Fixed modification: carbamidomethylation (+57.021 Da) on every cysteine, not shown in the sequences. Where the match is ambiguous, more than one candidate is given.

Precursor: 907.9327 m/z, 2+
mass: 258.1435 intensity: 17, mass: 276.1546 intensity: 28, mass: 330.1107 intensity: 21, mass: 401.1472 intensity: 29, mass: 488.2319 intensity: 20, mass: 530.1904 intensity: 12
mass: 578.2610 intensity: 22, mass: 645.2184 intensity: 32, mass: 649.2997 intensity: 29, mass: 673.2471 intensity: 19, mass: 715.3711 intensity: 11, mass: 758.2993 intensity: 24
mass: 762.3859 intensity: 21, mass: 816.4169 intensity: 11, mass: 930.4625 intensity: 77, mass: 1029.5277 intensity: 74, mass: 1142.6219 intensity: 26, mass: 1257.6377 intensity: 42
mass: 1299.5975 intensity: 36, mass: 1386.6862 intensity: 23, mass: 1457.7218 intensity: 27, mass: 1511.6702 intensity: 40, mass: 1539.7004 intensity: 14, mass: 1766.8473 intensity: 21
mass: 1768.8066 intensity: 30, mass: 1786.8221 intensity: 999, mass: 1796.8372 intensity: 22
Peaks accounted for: 276.1546 y2+, 488.2319 y4+, 715.3711 y6+, 816.4169 y7+, 930.4625 y8+, 1029.5277 y9+, 1142.6219 y10+, 1257.6377 y11+, 1386.6862 y12+, 1457.7218 y13+, 673.2471 b6+, 1539.7004 b14+, 258.1435 y2-H2O+
Peptide: M(ox)LD(-h2o)AEDIVNTARPDEK
Certainty: good
Competing matches: none close
Modified residues: oxidation on M1 and dehydration on D3
Monoisotopic mass: 1813.8516 Da
Error: -0.4 ppm
Explained intensity: 22%
Bond coverage: 10 of 15
Protein match: Alpha-actinin-4 (Actn4, P57780)
Protein positions: 241-256
Observed mass: 1813.851 Da
Stretches of unproven order: M1-D3, A11-R12, P13-D14, E15-K16

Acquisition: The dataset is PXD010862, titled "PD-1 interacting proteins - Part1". The sample was obtained from Mus musculus. The sample: material: CD4+ effector T cells; extract: Strep-Tactin affinity purification of PD-1 complexes. Protein digestion was performed with trypsin. MS instrument: Orbitrap Fusion Lumos. Processing: isotope clusters collapsed and converted to charge 1; other peaks left as measured.